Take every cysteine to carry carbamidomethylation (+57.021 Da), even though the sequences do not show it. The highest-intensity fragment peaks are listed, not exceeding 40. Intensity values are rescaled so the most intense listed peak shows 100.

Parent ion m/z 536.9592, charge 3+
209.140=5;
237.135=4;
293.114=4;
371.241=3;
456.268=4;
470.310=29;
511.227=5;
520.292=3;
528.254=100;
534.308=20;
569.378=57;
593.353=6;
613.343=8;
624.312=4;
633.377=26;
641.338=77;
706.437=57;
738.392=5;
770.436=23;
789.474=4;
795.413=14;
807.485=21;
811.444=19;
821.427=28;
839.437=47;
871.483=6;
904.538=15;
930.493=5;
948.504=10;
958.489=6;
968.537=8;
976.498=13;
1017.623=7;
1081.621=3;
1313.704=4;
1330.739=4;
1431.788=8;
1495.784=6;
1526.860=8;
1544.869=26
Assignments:
209.140	internal HV-CO
237.135	internal HV
371.241	y3-CH4SO
470.310	y4-CH4SO
511.227	b5-NH3
528.254	b5
534.308	y4
569.378	y5-CH4SO
613.343	a6
624.312	b6-NH3
633.377	y5
641.338	b6
706.437	y6-CH4SO
738.392	b7
770.436	y6
807.485	y7-CH4SO
811.444	a8
821.427	b8-H2O
839.437	b8
871.483	y7
904.538	y8-CH4SO
948.504	a9
958.489	b9-H2O
968.537	y8
976.498	b9
1017.623	y9-CH4SO
1081.621	y9
1313.704	b12-NH3
1330.739	b12
Leading candidate: NARADLPTHVVRM(ox)L (0.99)
Calculated monoisotopic mass: 1607.8566 Da
Cleavages seen: 7 of 13
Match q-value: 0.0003
Organism: Caenorhabditis elegans
Observed mass: 1607.856 Da
Order not shown by the fragments: N1-D5, V11-R12, M13-L14

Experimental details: This sample is of Caenorhabditis elegans origin. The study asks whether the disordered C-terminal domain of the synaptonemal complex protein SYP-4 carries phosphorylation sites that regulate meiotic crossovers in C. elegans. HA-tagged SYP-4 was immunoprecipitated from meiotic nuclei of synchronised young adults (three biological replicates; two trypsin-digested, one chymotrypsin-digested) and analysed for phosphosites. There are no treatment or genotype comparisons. Experimental condition: strain: syp-4::ha(ie29); gfp::cosa-1(meIs8); genotype: HA-tagged SYP-4, GFP-tagged COSA-1; material: meiotic nuclei from germline; time: young adult (48 hours after L1); medium: peptone-enriched nematode growth medium with E. coli OP50; treatment: bait: anti-HA antibody (SYP-4::HA); extract: anti-HA immunoprecipitation, in-gel digestion. Protease used: chymotrypsin.